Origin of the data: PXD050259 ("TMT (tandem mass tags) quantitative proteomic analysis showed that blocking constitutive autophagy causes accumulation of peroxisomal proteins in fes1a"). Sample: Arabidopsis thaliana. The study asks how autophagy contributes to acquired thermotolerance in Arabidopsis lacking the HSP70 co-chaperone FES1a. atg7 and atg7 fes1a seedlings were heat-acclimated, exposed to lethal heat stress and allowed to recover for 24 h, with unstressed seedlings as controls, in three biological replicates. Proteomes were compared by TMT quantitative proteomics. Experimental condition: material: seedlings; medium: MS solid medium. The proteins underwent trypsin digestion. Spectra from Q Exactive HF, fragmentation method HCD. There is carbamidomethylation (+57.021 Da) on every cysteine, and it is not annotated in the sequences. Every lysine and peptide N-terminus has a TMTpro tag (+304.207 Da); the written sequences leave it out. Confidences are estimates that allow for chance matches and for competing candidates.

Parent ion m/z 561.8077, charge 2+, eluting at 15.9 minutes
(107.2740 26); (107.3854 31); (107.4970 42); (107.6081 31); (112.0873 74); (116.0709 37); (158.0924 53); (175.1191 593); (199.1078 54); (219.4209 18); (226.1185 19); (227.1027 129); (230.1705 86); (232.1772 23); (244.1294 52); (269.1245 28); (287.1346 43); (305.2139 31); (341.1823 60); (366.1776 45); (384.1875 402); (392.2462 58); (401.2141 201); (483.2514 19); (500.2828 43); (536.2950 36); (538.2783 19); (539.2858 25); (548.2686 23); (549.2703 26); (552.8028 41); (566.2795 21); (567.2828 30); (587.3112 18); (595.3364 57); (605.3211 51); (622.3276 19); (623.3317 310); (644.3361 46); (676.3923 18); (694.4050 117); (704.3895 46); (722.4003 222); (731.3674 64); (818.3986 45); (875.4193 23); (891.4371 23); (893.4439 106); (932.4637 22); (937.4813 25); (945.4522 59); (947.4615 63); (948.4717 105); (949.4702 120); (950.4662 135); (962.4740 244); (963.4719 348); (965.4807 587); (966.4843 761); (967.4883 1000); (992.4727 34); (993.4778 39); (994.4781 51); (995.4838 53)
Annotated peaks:
- y1 +R, 175.1191
- y3 +PE, 401.2141
- y4 +V, 500.2828
- y5 +S, 587.3112
- y6 +G, 644.3361
- y7 +S, 731.3674
- b1 +S, 392.2462
- b3 +SG, 536.2950
- b4 +S, 623.3317
- b5 +V, 722.4003
- y1-NH3, 158.0924
- y2-NH3, 287.1346
- y3-NH3, 384.1875
- y4-NH3, 483.2514
- b4-H2O, 605.3211
- b5-H2O, 704.3895
- a4, 595.3364
- a5, 694.4050
- precursor-H2O^2, 552.8028
- int(GSV-H2O), 226.1185
- int(GSV), 244.1294
- int(GSVP), 341.1823
- imm R-NH3, 112.0873
- tag ion, 305.2139
Sequence: SSGSVPER
Certainty: 99%
Formula: C40[13C]7H80N12[15N]2O17
Error: +0.6 ppm
Neutral mass: 1121.601 Da
Termini: one end was not made by the enzyme